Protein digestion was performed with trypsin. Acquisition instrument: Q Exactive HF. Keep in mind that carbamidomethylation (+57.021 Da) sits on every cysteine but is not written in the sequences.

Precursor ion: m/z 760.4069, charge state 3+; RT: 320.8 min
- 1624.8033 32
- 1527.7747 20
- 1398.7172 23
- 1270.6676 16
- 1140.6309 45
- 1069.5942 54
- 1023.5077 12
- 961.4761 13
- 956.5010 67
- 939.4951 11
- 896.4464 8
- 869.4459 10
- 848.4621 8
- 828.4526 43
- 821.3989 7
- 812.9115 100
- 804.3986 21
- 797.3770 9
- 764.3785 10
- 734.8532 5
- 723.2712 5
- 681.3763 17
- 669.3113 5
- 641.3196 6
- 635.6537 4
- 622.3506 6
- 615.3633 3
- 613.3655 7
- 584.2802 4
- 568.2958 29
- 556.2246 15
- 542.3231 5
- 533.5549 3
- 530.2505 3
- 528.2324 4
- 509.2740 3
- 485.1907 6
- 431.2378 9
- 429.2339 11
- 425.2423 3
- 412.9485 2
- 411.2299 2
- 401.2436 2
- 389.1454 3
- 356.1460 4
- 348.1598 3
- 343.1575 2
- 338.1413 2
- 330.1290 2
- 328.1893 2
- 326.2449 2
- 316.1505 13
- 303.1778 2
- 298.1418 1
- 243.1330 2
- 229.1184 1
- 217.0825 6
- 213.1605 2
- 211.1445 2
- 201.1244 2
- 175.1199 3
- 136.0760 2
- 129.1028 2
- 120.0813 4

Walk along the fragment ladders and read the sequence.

Precursor m/z 760.4069 at 3+ works out to 2278.199 Da neutral mass.

y series read C-terminus first; origin at water plus a proton (19.018):
y1 175.1199: +156.1021 = R
y2 303.1778: +128.0579 = Q
y3 431.2378: +128.0600 = Q
y4 568.2958: +137.0580 = H
y5 681.3763: +113.0805 = L/I
y6 828.4526: +147.0763 = F
y7 956.5010: +128.0484 = Q
y8 1069.5942: +113.0932 = L/I
y9 1140.6309: +71.0367 = A
y11 1398.7172: +258.0863 = possibly E + E
y12 1527.7747: +129.0575 = E
From: last y ion; to: whole peptide (MH+); difference: 751.43 = residues not identified by this step

Reading the b ions from the N-terminus, with a proton (1.007) as the start:
b2 217.0825: +216.0752 = a gap that fits D + T, or E + S (order open)
b3 316.1505: +99.0680 = V
b4 429.2339: +113.0834 = L/I
b5 542.3231: +113.0892 = L/I

Across the two ladders, b 542.3231 to the complement of y 1527.7747: 210.12 = residues not identified by this step

Sequence with mass gaps: <gap 216.0752>VLL<gap 210.12>E<gap 258.0863>ALQFLHQQR. I and L are not distinguished.

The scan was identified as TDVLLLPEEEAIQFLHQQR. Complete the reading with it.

TD weighs 216.075, for the gap of 216.0752.
LP weighs 210.137, for the gap of 210.12.
EE weighs 258.085, for the gap of 258.0863.
Its calculated mass is 2278.196 Da, and the precursor gives 2278.199.

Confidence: 99%
Explained peaks: y1+ 175.1199, y2+ 303.1778, y3+ 431.2378, y4+ 568.2958, y5+ 681.3763, y6+ 828.4526, y7+ 956.5010, y8+ 1069.5942, y9+ 1140.6309, y11+ 1398.7172, y12+ 1527.7747, y12++ 764.3785, y13+ 1624.8033, y13++ 812.9115, y14++ 869.4459, b2+ 217.0825, b3+ 316.1505, b4+ 429.2339, b5+ 542.3231, y7-NH3+ 939.4951, y13-NH3++ 804.3986, b3-H2O+ 298.1418, b4-H2O+ 411.2299, a4+ 401.2436, internal-LP 211.1445, internal-VL 213.1605, internal-VLL 326.2449, internal-DVL 328.1893, internal-EEA 330.1290, internal-PEE 356.1460, internal-PEEE 485.1907, internal-PEEEA 556.2246, internal-PEEEAI 669.3113, imm. F 120.0813